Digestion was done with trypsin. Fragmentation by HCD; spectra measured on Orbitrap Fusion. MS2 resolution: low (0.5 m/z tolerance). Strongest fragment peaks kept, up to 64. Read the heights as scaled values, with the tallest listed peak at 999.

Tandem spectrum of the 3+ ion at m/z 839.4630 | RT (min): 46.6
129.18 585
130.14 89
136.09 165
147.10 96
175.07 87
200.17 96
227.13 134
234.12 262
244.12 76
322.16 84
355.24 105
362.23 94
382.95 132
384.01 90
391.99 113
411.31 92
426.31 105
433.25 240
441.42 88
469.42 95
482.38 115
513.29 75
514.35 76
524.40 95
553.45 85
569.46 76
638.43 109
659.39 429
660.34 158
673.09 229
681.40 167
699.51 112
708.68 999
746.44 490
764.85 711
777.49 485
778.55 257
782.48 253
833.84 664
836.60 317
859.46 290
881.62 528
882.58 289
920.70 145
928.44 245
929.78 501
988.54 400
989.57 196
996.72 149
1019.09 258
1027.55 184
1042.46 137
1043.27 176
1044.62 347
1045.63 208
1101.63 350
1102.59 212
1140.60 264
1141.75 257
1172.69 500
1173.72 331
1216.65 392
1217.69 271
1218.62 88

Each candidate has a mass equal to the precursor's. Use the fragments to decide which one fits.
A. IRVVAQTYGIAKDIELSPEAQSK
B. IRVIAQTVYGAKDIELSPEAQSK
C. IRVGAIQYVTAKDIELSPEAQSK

IRVIAQTVYGAKDIELSPEAQSK, labeled B. The number of matched b and y ions is 19 for A, 26 for B and 20 for C.

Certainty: very high
Assignments:
147.10,y_1
234.12,y_2
362.23,y_3
433.25,y_4
659.39,y_6
746.44,y_7
859.46,y_8
988.54,y_9
1216.65,y_11
673.09,y_12++
482.38,b_4
553.45,b_5
681.40,b_6
782.48,b_7
391.99,b_7++
881.62,b_8
441.42,b_8++
1044.62,b_9
1172.69,b_11
764.85,b_14++
929.78,b_17++
1042.46,b_19++
129.18,y_1-H2O
1027.55,b_9-NH3
920.70,b_17-H2O++
699.51,b_13-H2O++ or y_13-H2O++
708.68,y_13++ or b_13++
1101.63,y_10 or b_10
833.84,parent-H2O+++
136.09,immonium Y
660.34,y_6 isotope
882.58,b_8 isotope
989.57,y_9 isotope
1045.63,b_9 isotope
1173.72,b_11 isotope
1217.69,y_11 isotope